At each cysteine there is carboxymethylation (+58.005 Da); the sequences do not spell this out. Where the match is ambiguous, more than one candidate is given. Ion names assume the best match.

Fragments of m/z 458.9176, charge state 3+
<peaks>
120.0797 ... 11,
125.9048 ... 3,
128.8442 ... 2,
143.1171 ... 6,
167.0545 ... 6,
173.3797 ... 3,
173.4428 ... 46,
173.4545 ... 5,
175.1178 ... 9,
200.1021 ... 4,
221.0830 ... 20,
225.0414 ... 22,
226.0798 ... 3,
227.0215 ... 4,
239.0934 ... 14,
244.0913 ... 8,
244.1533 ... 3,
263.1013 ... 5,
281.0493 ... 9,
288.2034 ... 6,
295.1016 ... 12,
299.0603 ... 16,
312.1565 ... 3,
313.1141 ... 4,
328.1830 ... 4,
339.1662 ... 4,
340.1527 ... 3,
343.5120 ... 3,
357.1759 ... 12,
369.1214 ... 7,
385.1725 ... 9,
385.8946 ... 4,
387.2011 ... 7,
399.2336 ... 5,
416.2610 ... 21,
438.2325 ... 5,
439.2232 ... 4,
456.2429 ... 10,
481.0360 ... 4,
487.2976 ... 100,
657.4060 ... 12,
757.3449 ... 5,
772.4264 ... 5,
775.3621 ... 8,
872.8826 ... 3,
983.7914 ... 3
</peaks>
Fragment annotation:
175.12 y1
288.20 y2
416.26 y3
487.30 y4
244.15 y4++
657.41 y6
772.43 y7
244.09 b2
357.18 b3
456.24 b4
775.36 b7
399.23 y3-NH3
226.08 b2-H2O
339.17 b3-H2O
340.15 b3-NH3
438.23 b4-H2O
439.22 b4-NH3
757.34 b7-H2O
200.10 int AQ
263.10 int FD
120.08 imm. F
ID: QDIVFDGIAQIR
Confidence in the match: 99%
Elemental formula: C61H99N17O19
Calculated mass: 1373.7303 Da
Precursor mass error: +0.5 ppm
Backbone bonds with an ion: 10 of 11
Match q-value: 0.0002
Source protein: 72 kDa type IV collagenase (MMP2, P08253)
Protein positions: 471-482
Precursor neutral mass: 1373.731 Da

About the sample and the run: Sample origin: Homo sapiens. Conditioned medium concentrated on 3 kDa filters, protein quantified by Bradford, trypsin digestion; label-free LC-MS/MS on Ultimate 3000 HPLC with Orbitrap Fusion; Mascot search against human SwissProt. Sample details: strain: adipose-derived mesenchymal stromal cells; material: conditioned medium; treatment: none (resting); extract: proteins retained on 3 kDa filter. Peptides were produced with trypsin as the protease. Source instrument: Orbitrap Fusion.